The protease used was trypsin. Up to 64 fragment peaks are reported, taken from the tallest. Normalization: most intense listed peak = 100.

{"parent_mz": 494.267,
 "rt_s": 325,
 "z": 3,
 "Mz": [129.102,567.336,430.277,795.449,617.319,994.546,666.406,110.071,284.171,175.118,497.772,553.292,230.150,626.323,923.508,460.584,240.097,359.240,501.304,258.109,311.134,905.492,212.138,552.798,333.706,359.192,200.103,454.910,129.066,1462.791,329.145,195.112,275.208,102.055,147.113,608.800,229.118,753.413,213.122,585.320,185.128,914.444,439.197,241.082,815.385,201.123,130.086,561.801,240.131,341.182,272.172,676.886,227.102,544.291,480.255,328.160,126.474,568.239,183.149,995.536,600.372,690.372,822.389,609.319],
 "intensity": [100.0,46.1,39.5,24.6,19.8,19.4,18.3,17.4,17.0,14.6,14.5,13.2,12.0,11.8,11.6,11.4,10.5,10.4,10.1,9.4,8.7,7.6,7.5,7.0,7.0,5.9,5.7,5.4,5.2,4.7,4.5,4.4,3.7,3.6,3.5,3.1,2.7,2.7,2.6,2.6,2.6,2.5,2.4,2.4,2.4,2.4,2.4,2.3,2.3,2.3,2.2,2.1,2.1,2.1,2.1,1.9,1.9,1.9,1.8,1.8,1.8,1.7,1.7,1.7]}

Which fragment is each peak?
  175.118 y1 +R
  359.240 y3 +AI
  430.277 y4 +A
  567.336 y5 +H
  284.171 y5++
  666.406 y6 +V
  333.706 y6++
  795.449 y7 +E
  923.508 y8 +Q
  994.546 y9 +A
  497.772 y9++
  561.801 y10++ +Q
  626.323 y11++ +E
  690.372 y12++ +K
  460.584 y12+++
  230.150 b2 +TK
  359.192 b3 +E
  815.385 b7
  914.444 b8 +V
  905.492 y8-H2O
  552.798 y10-H2O++
  553.292 y10-NH3++
  617.319 y11-H2O++
  212.138 b2-H2O
  213.122 b2-NH3
  341.182 b3-H2O
  185.128 internal-AI
  200.103 internal-QA
  201.123 internal-EV-CO
  229.118 internal-EV
  240.097 internal-EQ-H2O
  258.109 internal-EQ
  311.134 internal-EQA-H2O
  328.160 internal-QAQ
  329.145 internal-EQA
  102.055 immonium E
  110.071 immonium H

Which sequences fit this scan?
TKEQAQEVHAAIR
Match confidence: near certain